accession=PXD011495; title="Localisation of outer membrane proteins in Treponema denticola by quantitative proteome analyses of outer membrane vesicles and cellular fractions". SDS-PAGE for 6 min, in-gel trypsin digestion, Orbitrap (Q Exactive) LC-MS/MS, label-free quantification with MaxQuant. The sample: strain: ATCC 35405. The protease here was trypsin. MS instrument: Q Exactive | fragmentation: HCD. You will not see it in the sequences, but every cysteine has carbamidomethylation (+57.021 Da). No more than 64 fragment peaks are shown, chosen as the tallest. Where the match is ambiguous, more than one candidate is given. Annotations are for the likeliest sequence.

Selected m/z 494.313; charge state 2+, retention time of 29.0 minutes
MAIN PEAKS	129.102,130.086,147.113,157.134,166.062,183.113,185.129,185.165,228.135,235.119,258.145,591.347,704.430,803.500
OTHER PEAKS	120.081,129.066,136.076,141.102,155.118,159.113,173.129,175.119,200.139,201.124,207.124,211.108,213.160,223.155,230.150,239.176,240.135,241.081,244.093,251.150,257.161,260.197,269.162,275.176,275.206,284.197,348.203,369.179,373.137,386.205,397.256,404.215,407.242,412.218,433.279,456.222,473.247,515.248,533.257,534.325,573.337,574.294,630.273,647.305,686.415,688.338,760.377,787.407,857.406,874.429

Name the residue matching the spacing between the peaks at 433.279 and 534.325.
Observed 101.046, residue mass 101.048, matched to threonine (T).

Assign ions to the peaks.
129.102 -> y1-H2O; 130.086 -> y1-NH3; 147.113 -> y1; 157.134 -> a2; 185.129 -> b2; 275.206 -> y2; 284.197 -> b3; 433.279 -> y4; 534.325 -> y5; 573.337 -> y6-H2O; 591.347 -> y6; 686.415 -> y7-H2O; 704.430 -> y7; 803.500 -> y8

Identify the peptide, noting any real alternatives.
- AIVLGTGTKK, probability 99%